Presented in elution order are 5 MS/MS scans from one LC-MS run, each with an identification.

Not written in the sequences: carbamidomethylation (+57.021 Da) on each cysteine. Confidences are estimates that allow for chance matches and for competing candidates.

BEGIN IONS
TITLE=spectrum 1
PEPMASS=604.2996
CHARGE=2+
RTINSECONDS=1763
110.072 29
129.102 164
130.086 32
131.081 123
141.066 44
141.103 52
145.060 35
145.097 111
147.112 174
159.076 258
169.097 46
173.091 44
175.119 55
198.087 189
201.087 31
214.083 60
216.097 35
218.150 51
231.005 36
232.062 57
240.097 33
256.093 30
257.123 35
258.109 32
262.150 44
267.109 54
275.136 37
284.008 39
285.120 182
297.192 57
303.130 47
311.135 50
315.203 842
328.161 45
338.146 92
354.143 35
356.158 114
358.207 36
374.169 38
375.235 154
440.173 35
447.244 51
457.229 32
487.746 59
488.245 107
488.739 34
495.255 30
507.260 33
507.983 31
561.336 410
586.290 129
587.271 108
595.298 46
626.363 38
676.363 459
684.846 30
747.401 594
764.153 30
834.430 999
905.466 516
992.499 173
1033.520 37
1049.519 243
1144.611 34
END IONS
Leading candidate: ASGSASADSVLSR 0.99
Chemical formula: C47H82N16O21
Monoisotopic mass: 1206.5840 Da
Cleavages seen: 10 of 12
Observed mass: 1206.585 Da
Stretches of unproven order: A1-S2, S9-V10
Fragment annotation: 175.119 = y1, 262.150 = y2, 375.235 = y3, 561.336 = y5, 676.363 = y6, 747.401 = y7, 834.430 = y8, 905.466 = y9, 992.499 = y10, 1049.519 = y11, 159.076 = b2, 216.097 = b3, 303.130 = b4, 374.169 = b5, 358.207 = y3-17, 487.746 = y10-18^2, 488.245 = y10-17^2, 141.066 = b2-18, 198.087 = b3-18, 285.120 = b4-18, 356.158 = b5-18, 131.081 = a2, 275.136 = a4, 595.298 = prec-18^2, 145.060 = SG internal

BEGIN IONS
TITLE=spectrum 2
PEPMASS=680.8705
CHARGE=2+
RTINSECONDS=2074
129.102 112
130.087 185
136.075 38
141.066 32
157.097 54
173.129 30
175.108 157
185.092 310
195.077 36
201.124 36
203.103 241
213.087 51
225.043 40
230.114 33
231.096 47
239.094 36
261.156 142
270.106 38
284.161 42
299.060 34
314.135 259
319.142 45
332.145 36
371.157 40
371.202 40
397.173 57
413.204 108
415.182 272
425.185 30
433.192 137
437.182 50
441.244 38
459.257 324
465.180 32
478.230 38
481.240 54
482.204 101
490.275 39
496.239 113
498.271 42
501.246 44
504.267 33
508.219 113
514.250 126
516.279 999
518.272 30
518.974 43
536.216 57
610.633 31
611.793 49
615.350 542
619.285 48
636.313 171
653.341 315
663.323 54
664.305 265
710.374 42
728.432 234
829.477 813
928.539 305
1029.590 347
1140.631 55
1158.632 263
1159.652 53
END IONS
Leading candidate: TTETVTLVGPTNK 0.99
Chemical formula: C58H101N15O22
Monoisotopic mass: 1359.7246 Da
Cleavages seen: 9 of 12
Observed mass: 1359.726 Da
Stretches of unproven order: P10-T11, N12-K13
Fragment annotation: 261.156 = y2, 459.257 = y4, 516.279 = y5, 615.350 = y6, 728.432 = y7, 829.477 = y8, 928.539 = y9, 1029.590 = y10, 1158.632 = y11, 203.103 = b2, 332.145 = b3, 433.192 = b4, 129.102 = y1-18, 130.087 = y1-17, 441.244 = y4-18, 498.271 = y5-18, 1140.631 = y11-18, 185.092 = b2-18, 314.135 = b3-18, 415.182 = b4-18, 514.250 = b5-18, 175.108 = a2, 157.097 = VG internal, 173.129 = TV-28 internal, 201.124 = TV internal, 213.087 = TE-18 internal, 231.096 = TE internal

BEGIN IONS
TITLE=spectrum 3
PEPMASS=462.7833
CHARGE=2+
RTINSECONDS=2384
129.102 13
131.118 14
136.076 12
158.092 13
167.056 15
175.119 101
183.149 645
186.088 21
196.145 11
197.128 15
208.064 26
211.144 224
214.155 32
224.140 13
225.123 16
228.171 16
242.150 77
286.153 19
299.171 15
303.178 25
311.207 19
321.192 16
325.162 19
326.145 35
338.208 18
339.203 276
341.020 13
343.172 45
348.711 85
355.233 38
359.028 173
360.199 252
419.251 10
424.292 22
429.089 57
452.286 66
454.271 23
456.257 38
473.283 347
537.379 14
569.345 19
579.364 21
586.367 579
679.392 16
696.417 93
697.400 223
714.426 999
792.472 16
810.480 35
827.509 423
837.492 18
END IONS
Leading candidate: PLQLLGQR 0.99
Chemical formula: C41H73N13O11
Monoisotopic mass: 923.5553 Da
Cleavages seen: 7 of 7
Observed mass: 923.552 Da
Stretches of unproven order: none
Fragment annotation: 175.119 = y1, 303.178 = y2, 360.199 = y3, 473.283 = y4, 586.367 = y5, 714.426 = y6, 827.509 = y7, 211.144 = b2, 339.203 = b3, 452.286 = b4, 158.092 = y1-17, 286.153 = y2-17, 343.172 = y3-17, 456.257 = y4-17, 569.345 = y5-17, 697.400 = y6-17, 810.480 = y7-17, 321.192 = b3-18, 183.149 = a2, 311.207 = a3, 424.292 = a4, 454.271 = prec-17^2, 186.088 = GQ internal, 214.155 = LQ-28 internal, 242.150 = LQ internal, 299.171 = LGQ internal, 355.233 = LQL internal

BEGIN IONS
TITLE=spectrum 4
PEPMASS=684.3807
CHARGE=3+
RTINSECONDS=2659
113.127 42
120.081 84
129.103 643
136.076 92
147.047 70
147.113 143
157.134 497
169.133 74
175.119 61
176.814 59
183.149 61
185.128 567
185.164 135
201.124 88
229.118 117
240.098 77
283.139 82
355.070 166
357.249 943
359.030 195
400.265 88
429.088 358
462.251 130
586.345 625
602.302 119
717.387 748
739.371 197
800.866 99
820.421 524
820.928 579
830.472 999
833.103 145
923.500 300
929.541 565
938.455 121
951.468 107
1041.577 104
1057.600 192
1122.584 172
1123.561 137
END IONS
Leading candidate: ALVKPNANDAQVLMWRPK 0.99
Chemical formula: C92H151N27O24S
Monoisotopic mass: 2050.1146 Da
Cleavages seen: 10 of 17
Observed mass: 2050.120 Da
Stretches of unproven order: A1-L2, V3-K4, P5-D9, R16-P17
Fragment annotation: 147.113 = y1, 400.265 = y3, 586.345 = y4, 717.387 = y5, 830.472 = y6, 929.541 = y7, 1057.600 = y8, 820.421 = y14^2, 185.128 = b2, 923.500 = b9, 462.251 = b9^2, 1122.584 = b11, 129.103 = y1-18, 157.134 = a2, 283.139 = PNA internal, 820.928 = y14^2 13C

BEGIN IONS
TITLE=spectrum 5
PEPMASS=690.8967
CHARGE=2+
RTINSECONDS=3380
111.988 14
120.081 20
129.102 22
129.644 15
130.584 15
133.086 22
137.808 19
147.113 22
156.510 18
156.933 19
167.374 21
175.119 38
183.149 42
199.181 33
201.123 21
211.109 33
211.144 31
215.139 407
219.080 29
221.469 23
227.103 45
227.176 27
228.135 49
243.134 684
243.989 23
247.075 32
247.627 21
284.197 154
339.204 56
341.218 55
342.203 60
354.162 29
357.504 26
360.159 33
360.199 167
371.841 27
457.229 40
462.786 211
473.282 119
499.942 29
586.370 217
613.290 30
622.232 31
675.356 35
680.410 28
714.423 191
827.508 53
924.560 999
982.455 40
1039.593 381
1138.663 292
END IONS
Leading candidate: IEVDPLQLLGQR 0.99
Chemical formula: C61H105N17O19
Monoisotopic mass: 1379.7773 Da
Cleavages seen: 9 of 11
Observed mass: 1379.779 Da
Stretches of unproven order: I1-E2, G10-Q11
Fragment annotation: 175.119 = y1, 360.199 = y3, 473.282 = y4, 586.370 = y5, 714.423 = y6, 827.508 = y7, 924.560 = y8, 462.786 = y8^2, 1039.593 = y9, 1138.663 = y10, 243.134 = b2, 342.203 = b3, 457.229 = b4, 215.139 = a2, 183.149 = PL-28 internal, 199.181 = LL-28 internal, 211.144 = PL internal, 227.176 = LL internal, 284.197 = LLG internal, 339.204 = PLQ internal

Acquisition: The biological source of the sample is Homo sapiens. Fragmentation: HCD.